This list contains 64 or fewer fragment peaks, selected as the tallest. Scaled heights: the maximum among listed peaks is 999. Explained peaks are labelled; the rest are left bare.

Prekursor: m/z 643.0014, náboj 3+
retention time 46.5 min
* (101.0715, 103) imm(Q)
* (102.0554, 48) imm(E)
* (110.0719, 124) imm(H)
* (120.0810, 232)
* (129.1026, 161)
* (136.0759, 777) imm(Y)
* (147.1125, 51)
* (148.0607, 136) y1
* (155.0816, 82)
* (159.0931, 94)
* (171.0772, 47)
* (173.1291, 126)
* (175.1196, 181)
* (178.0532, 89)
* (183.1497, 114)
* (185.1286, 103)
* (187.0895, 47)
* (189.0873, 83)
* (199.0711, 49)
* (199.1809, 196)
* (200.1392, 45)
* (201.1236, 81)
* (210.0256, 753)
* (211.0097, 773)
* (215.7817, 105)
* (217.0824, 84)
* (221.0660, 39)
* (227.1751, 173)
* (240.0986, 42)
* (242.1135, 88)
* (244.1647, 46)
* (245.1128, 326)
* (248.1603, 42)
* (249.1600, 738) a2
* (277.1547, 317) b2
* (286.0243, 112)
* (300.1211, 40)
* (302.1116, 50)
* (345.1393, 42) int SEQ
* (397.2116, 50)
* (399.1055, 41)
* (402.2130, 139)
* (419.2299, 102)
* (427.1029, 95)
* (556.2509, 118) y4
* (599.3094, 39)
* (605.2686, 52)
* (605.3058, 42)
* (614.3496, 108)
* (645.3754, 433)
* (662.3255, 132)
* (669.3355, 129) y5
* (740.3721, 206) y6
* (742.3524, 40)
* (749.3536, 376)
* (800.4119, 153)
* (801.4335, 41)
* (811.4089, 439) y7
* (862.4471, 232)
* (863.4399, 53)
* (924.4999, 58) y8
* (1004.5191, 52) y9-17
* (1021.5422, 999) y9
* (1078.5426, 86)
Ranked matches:
#1 YLIATSEQPIAALHRDE - secure, 99%
PTMs: none
Molecular formula: C85H135N23O28
Calculated monoisotopic mass: 1925.9847 Da
Bonds covered: 8 of 16
Source protein: Serine--tRNA ligase, cytoplasmic (Sars1, P26638)
Location: 267-283
Protein's organism: Mus musculus
Cleavage: one end was not made by the enzyme

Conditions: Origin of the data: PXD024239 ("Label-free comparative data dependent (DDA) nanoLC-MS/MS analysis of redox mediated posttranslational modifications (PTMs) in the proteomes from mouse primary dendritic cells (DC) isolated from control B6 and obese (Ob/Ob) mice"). Taxon: Mus musculus. The study asks whether obesity and type 2 diabetes-like metabolic conditions increase glycation, glycoxidation and carbonylation of proteins in antigen presenting cells. Dendritic cells were isolated from leptin-deficient Ob/Ob mice and age-matched C57BL/6 controls in biological triplicates, and label-free bottom-up proteomics mapped redox-mediated post-translational modifications. The protease here was trypsin. Mass spectrometer used: Q Exactive HF.